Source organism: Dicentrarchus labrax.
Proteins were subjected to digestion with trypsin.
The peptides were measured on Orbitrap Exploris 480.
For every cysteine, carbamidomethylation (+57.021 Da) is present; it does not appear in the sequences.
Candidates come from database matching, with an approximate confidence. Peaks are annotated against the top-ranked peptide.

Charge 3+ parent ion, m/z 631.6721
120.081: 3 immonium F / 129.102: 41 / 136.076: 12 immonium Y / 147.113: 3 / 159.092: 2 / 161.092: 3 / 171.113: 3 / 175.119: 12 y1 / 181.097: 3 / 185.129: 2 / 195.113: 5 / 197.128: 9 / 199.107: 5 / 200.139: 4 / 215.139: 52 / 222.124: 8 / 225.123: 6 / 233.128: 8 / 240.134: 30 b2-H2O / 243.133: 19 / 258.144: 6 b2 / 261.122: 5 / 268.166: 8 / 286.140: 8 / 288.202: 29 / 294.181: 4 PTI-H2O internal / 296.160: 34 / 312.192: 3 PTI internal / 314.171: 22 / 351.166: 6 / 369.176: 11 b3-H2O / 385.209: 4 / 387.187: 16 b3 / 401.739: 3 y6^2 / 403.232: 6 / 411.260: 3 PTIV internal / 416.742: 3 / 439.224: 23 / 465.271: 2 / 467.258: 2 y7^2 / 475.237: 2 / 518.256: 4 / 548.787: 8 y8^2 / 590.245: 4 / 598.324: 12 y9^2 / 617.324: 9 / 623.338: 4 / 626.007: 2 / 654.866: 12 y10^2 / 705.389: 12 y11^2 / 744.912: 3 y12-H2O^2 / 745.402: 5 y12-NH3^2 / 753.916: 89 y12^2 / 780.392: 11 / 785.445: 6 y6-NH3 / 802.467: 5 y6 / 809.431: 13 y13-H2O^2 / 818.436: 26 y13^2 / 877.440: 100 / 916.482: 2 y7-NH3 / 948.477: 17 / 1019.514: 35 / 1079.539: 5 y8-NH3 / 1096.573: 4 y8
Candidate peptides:
1. EKEPTIVYMPLFNRR (prob. 99%)
Modifications: none
Chemical formula: C86H137N23O23S
Calculated monoisotopic mass: 1891.9978 Da
Share of listed intensity explained: 37%
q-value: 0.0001
Source protein: PLA2c domain-containing protein (LOC127356989, A0A8C4P078)
Taxon: Dicentrarchus labrax
Observed mass: 1891.994 Da
Looks chimeric with: EIAAPYVDDLR (2+, m/z 631.32): 243.13 b2 | 288.20 y2 | 314.17 b3 | 385.21 b4 | 403.23 y3 | 518.26 y4 | 617.32 y5 | 780.39 y6 | 877.44 y7 | 948.48 y8 | 1019.51 y9